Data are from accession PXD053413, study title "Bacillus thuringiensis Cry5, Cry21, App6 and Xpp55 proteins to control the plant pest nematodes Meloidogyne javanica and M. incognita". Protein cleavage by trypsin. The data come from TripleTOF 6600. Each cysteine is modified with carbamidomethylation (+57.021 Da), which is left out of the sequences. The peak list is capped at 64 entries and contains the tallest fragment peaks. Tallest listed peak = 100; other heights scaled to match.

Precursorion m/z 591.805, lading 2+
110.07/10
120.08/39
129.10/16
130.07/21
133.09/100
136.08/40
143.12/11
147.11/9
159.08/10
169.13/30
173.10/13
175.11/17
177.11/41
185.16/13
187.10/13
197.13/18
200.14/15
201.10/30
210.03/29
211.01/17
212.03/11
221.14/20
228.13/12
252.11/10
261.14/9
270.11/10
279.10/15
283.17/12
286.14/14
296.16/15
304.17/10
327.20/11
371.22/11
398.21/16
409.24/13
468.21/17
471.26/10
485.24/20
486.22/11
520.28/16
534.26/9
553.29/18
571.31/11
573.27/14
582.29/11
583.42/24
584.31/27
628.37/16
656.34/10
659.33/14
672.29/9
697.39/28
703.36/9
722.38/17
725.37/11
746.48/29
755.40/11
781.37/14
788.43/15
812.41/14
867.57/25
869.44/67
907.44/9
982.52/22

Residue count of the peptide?
Its length is 11 residues.

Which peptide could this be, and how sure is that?
EALGDIVSHIE
Confidence: 99%
Close rivals: none close

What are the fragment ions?
110.07  imm(H)
173.10  a2
261.14  y2
286.14  LGD internal
296.16  b3-H2O
398.21  y3
468.21  b5-H2O
485.24  y4
486.22  b5
584.31  y5
697.39  y6
812.41  y7
869.44  y8
982.52  y9

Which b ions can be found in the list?
b5.